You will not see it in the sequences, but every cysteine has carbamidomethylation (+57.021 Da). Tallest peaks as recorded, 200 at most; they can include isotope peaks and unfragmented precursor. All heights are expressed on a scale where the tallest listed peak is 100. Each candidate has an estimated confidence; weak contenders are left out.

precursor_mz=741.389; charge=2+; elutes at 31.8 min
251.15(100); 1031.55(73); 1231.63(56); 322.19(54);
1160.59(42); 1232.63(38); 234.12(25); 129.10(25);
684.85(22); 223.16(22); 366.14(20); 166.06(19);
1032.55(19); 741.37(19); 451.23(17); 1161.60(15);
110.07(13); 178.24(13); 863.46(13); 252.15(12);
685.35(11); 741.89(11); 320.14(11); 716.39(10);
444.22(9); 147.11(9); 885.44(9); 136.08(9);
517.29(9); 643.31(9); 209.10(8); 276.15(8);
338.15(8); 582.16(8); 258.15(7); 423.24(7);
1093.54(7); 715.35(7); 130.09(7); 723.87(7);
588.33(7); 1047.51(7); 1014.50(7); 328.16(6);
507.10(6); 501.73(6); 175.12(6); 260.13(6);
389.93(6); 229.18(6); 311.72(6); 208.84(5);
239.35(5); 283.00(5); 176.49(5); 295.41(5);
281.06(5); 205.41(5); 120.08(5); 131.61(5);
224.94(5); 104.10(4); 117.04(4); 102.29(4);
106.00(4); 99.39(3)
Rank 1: no confident match
Observed mass: 1480.763 Da

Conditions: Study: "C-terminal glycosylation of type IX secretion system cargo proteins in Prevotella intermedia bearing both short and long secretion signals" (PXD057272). The sample analysed here came from Prevotella intermedia ATCC 25611 = DSM 20706. Proteolysis: trypsin. Instrument = Orbitrap Fusion Lumos; fragmentation = HCD.